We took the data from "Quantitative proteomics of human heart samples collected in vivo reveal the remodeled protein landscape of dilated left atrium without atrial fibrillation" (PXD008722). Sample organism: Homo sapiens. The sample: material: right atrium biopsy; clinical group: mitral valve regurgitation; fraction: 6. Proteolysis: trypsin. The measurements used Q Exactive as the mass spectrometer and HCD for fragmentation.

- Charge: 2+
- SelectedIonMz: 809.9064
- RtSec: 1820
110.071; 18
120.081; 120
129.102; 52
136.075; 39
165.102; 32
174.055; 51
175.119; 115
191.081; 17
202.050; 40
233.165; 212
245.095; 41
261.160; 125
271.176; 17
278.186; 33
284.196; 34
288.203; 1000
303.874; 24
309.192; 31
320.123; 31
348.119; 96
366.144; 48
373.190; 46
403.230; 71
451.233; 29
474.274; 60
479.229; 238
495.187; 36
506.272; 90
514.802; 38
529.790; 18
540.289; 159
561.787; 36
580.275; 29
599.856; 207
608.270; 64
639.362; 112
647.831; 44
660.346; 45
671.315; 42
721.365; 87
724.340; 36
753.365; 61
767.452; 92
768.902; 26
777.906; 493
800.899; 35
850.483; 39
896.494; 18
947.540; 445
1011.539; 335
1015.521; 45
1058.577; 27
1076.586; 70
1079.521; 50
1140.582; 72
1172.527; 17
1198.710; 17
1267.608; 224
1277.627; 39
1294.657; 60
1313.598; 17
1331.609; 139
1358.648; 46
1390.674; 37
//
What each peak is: 175.119 -> y_1, 288.203 -> y_2, 403.230 -> y_3, 540.289 -> y_4, 639.362 -> y_5, 767.452 -> y_6, 1011.539 -> y_8, 506.272 -> y_8(2+), 1140.582 -> y_9, 1358.648 -> y_10, 753.365 -> y_11(2+), 261.160 -> b_2, 479.229 -> b_3, 608.270 -> b_4, 1079.521 -> b_8, 1331.609 -> b_10, 271.176 -> y_2-17, 850.483 -> y_7-64, 947.540 -> y_8-64, 474.274 -> y_8-64(2+), 1076.586 -> y_9-64, 561.787 -> y_9-18(2+), 1294.657 -> y_10-64, 671.315 -> y_10-17(2+), 721.365 -> y_11-64(2+), 1015.521 -> b_8-64, 1267.608 -> b_10-64, 1313.598 -> b_10-18, 233.165 -> a_2, 451.233 -> a_3, 580.275 -> a_4, 777.906 -> p-64(2+), 800.899 -> p-18(2+), 245.095 -> int PM[+15.9949], 320.123 -> int W[+31.9898]E-28, 348.119 -> int W[+31.9898]E, 366.144 -> int FW[+31.9898], 373.190 -> int PM[+15.9949]K, 495.187 -> int FW[+31.9898]E, 724.340 -> int PM[+15.9949]KVHD, 110.071 -> H immonium, 120.081 -> F immonium
Suggested sequence: LFW[+31.9898]EPM[+15.9949]KVHDIR (0.90)
Monoisotopic mass: 1617.7973 Da; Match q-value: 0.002